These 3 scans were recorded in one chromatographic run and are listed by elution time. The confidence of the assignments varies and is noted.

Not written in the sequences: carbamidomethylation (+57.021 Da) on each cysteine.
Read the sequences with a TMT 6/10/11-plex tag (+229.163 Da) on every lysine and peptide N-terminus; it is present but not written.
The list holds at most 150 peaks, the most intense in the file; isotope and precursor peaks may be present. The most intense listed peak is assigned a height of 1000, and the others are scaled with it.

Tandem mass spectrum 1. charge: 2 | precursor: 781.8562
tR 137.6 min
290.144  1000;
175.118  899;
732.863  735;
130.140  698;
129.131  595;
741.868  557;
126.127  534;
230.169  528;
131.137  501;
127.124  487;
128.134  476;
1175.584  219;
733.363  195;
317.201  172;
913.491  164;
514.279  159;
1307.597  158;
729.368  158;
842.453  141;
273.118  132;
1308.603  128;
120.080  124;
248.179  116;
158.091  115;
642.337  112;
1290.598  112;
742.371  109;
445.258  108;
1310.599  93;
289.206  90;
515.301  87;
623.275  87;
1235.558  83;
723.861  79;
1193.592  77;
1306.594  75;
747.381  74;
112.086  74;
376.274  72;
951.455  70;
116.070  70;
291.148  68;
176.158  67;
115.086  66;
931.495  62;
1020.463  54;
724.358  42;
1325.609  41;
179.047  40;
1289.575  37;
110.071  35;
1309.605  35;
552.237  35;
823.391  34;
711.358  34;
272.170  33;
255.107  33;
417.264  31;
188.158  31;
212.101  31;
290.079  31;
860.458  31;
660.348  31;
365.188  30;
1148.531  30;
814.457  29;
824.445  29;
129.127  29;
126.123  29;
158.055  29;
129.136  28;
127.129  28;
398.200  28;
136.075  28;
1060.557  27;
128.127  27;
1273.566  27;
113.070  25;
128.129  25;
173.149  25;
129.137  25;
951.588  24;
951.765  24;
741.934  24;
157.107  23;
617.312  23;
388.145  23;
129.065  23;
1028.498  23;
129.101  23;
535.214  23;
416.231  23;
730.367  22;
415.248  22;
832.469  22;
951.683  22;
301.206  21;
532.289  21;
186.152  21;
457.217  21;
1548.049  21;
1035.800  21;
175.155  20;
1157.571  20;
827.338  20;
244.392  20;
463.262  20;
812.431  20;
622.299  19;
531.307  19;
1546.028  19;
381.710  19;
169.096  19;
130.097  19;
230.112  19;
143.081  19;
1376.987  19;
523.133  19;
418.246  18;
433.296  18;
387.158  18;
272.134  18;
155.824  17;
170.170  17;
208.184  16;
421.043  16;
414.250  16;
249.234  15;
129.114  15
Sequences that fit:
1. SQS[Phospho]QSLAFDDR | weak, 50%
2. SQSQS[Phospho]LAFDDR | weak, 45%
Same sequence; the site is what is uncertain.
Neutral mass: 1561.698 Da
Ion assignments for the first candidate:
112.09	immonium R-NH3
120.08	immonium F
126.12	reporter ion
126.13	reporter ion
127.12	reporter ion
127.13	reporter ion
128.13	reporter ion
128.13	reporter ion
128.13	reporter ion
129.11	immonium R
129.13	reporter ion
129.13	reporter ion
129.14	reporter ion
129.14	reporter ion
130.14	reporter ion
131.14	reporter ion
157.11	y1-H2O
158.09	y1-NH3
175.12	y1
230.17	whole tag
272.13	y2-H2O
273.12	y2-NH3
289.21	a1
290.14	y2
291.15	y2 13C
317.20	b1
387.16	y3-H2O
388.15	y3-NH3
417.26	a2
445.26	b2
514.28	b3-H3PO4
535.21	y4-NH3
552.24	y4
623.28	y5
642.34	b4-H3PO4
729.37	b5-H3PO4
730.37	b5-H3PO4 13C
732.86	p-H3PO4++
733.36	p-H3PO4++ 13C
823.39	y7
827.34	b5
842.45	b6-H3PO4
913.49	b7-H3PO4
951.46	y8
1020.46	y9-H3PO4
1060.56	b8-H3PO4
1148.53	y10-H3PO4
1175.58	b9-H3PO4
1273.57	b9
1290.60	b10-H3PO4

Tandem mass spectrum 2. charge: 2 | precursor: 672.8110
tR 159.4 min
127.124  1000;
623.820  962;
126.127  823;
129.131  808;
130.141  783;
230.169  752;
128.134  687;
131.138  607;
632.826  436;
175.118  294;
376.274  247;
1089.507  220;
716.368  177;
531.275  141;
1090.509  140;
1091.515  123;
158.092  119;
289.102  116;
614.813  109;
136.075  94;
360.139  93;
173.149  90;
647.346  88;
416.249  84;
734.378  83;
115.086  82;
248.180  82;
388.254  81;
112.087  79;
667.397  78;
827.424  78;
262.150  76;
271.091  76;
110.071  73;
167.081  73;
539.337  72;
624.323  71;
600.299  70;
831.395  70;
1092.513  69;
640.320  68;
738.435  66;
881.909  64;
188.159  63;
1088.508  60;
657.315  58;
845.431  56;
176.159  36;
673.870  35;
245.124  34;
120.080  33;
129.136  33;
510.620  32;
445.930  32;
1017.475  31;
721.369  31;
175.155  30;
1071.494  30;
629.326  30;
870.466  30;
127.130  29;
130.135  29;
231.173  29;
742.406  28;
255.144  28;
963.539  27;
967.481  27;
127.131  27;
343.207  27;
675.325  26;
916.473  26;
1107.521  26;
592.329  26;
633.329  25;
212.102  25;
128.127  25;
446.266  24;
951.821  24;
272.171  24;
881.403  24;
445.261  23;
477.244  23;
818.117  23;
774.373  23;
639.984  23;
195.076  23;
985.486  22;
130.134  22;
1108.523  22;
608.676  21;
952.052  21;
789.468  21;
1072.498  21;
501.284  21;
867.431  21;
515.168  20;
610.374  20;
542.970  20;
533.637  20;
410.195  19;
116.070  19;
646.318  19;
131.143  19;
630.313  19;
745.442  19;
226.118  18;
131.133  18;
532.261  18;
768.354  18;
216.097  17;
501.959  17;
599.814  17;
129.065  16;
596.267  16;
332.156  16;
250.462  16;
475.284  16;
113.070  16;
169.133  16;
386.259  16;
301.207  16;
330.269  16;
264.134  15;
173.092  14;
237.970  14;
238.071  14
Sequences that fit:
1. WDS[Phospho]GLGASSR | strong, 95%
Explained intensity: 66% | Neutral mass: 1343.607 Da | Order not shown by the fragments: G4-L5, G6-S8
Ion assignments:
112.09	immonium R-NH3
126.13	reporter ion
127.12	reporter ion
127.13	reporter ion
127.13	reporter ion
128.13	reporter ion
128.13	reporter ion
129.13	reporter ion
129.14	reporter ion
130.13	reporter ion
130.14	reporter ion
130.14	reporter ion
131.13	reporter ion
131.14	reporter ion
131.14	reporter ion
158.09	y1-NH3
175.12	y1
216.10	int(GAS)
230.17	whole tag
231.17	whole tag 13C
245.12	y2-NH3
262.15	y2
332.16	y3-NH3
388.25	a1
416.25	b1
477.24	y5
531.28	b2
600.30	b3-H3PO4
623.82	p-H3PO4++
624.32	p-H3PO4++ 13C
630.31	y7-NH3
647.35	y7
657.32	b4-H3PO4
716.37	y8-H3PO4
827.42	b6-H3PO4
831.40	y9-H3PO4
985.49	b8-H3PO4

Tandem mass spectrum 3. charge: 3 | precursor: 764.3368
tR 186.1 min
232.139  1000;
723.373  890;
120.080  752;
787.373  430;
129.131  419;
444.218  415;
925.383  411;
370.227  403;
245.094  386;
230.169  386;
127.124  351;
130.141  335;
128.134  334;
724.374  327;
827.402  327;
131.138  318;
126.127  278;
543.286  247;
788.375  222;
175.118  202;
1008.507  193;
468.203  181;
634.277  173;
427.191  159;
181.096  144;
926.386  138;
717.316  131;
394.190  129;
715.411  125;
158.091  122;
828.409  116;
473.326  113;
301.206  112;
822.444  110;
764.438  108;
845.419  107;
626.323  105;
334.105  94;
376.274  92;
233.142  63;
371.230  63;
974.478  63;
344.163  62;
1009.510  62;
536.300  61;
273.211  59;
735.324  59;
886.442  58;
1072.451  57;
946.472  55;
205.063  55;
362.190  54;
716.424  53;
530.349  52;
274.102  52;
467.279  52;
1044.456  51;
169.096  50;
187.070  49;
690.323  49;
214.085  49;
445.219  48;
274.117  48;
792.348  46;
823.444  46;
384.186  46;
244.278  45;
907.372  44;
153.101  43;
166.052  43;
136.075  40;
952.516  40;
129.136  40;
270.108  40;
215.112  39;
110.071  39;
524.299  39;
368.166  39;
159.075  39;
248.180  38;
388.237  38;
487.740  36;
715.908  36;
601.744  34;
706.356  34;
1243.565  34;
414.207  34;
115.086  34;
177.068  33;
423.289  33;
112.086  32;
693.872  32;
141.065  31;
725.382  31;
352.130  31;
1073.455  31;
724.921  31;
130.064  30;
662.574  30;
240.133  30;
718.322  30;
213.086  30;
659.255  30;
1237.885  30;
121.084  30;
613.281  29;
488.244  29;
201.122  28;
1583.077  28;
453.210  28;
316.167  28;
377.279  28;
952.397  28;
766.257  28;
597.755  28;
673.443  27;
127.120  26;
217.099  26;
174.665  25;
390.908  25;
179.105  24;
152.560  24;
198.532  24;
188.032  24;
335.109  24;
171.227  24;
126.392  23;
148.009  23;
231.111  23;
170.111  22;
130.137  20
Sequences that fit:
1. AS[Phospho]PSTGDFM[Oxidation]GEVPM[Oxidation]VPDGR | very strong, 99%
Explained intensity: 81% | Neutral mass: 2289.989 Da | Order not shown by the fragments: P3-D7, M9-E11, P16-D17
Ion assignments:
112.09	immonium R-NH3
120.08	immonium F
121.08	immonium F 13C
126.13	reporter ion
127.12	reporter ion
127.12	reporter ion
128.13	reporter ion
129.13	reporter ion
129.14	reporter ion
130.14	reporter ion
130.14	reporter ion
131.14	reporter ion
141.07	int(TG-H2O)
158.09	y1-NH3
159.08	int(TG)
175.12	y1
177.07	int(M[Oxidation]G-CO)
187.07	int(GE)
205.06	int(M[Oxidation]G)
213.09	int(PD)
215.11	y2-NH3
217.10	int(PM[Oxidation]-CO)
230.17	whole tag
232.14	y2
233.14	y2 13C
245.09	int(PM[Oxidation])
270.11	int(PDG)
273.21	a1
274.10	int(TGD)
301.21	b1
334.11	int(M[Oxidation]GE)
335.11	int(M[Oxidation]GE) 13C
344.16	int(VPM[Oxidation])
352.13	int(FM[Oxidation]G)
362.19	y7-CH4SO++
370.23	b2-H3PO4
371.23	b2-H3PO4 13C
394.19	y7++
427.19	y4-NH3
444.22	y4
445.22	y4 13C
467.28	b3-H3PO4
468.20	b2
543.29	y5
626.32	y6-CH4SO
634.28	b4-H2O
690.32	y6
723.37	y7-CH4SO
724.37	y7-CH4SO 13C
725.38	y7-CH4SO 13C2
735.32	b5-H2O
787.37	y7
788.38	y7 13C
792.35	b6-H2O
822.44	y8-CH4SO
823.44	y8-CH4SO 13C
827.40	b7-H3PO4
828.41	b7-H3PO4 13C
886.44	y8
907.37	b7-H2O
925.38	b7
926.39	b7 13C
974.48	b8-H3PO4
1008.51	y10-CH4SO
1009.51	y10-CH4SO 13C
1044.46	a8
1072.45	b8
1073.46	b8 13C

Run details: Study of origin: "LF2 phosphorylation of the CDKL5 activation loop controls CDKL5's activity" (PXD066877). Origin (species): Chlamydomonas reinhardtii. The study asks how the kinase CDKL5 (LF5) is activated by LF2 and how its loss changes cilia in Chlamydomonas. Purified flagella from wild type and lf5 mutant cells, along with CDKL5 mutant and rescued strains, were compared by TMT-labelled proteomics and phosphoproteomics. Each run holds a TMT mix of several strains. Protease: trypsin. Fragmentation | HCD.